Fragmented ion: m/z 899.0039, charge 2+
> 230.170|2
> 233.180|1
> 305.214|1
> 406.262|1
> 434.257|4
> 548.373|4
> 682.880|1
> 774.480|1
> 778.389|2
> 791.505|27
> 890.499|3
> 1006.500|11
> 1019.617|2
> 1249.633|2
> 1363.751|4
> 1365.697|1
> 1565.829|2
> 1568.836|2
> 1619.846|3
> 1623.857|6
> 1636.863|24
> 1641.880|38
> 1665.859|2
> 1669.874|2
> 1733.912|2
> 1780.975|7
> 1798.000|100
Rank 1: [TMTpro]-ESQELDSRPK[TMTpro] (confidence 90%)
Mods: a TMTpro tag on the N-terminus and a TMTpro tag on K10 | Chemical formula: C64[13C]14H131N17[15N]4O26 | Error: +0.4 ppm | Backbone bonds with an ion: 4 of 9 | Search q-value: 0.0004 | Protein match: Adaptin ear-binding coat-associated protein 1 (NECAP1, A0A9F5J961)
Fragment matches:
| m/z | ion |
|---|---|
| 548.373 | y_2 |
| 791.505 | y_4 |
| 1019.617 | y_6 |
| 1363.751 | y_9 |
| 434.257 | b_1 |
| 778.389 | b_4 |
| 1006.500 | b_6 |
| 1249.633 | b_8 |
| 774.480 | y_4-NH3 |
| 406.262 | a_1 |
| 305.214 | cleaved tag |

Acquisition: Origin (species): Python bivittatus. The sample: material: heart ventricle tissue; mixed: pooled feeding timepoints (TMT multiplex). The peptides result from digestion with trypsin. Measured on Q Exactive HF-X. Charge deconvolution was applied to those fragments whose charge was readable.